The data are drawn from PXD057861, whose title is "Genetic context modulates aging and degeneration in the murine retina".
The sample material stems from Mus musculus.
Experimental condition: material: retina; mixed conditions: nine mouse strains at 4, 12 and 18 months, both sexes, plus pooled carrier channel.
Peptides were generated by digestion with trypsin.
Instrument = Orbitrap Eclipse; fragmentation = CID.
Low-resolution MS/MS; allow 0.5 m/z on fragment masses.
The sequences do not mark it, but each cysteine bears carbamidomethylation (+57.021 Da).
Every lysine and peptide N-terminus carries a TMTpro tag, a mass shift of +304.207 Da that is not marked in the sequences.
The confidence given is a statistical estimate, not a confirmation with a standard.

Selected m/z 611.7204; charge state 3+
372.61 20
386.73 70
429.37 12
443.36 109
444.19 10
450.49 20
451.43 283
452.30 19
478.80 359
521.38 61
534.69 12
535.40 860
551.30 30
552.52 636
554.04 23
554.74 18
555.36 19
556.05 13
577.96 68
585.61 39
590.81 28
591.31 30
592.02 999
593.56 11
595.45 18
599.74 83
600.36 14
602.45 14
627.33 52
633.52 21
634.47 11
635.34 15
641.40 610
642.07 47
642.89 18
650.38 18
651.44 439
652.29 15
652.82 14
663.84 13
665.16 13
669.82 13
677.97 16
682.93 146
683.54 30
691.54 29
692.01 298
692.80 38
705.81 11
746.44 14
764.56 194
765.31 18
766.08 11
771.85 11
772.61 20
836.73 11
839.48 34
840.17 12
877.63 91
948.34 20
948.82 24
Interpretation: TTAGHLALLVTK
Confidence: 99%
Modifications: only the fixed ones
Formula: C71[13C]14H147N17[15N]4O22
Calculated monoisotopic mass: 1832.1381 Da
Precursor error: +0.7 ppm
Explained intensity: 84%
Backbone bonds with an ion: 8 of 11
Protein's organism: Mus musculus
Specificity: one end was not made by the enzyme
Residues the ladder does not order: T1-G4
Fragment assignments:
386.73,b5++
443.36,b6++
451.43,y1+
452.30,y1+ iso1
478.80,b7++
535.40,b8++
552.52,y2+
592.02,b9++
599.74,y8++
633.52,y3-H2O+
634.47,y3-H2O+ iso1
641.40,b10++
651.44,y3+
652.29,y3+ iso1
682.93,b11-H2O++
692.01,b11++
764.56,y4+
877.63,y5+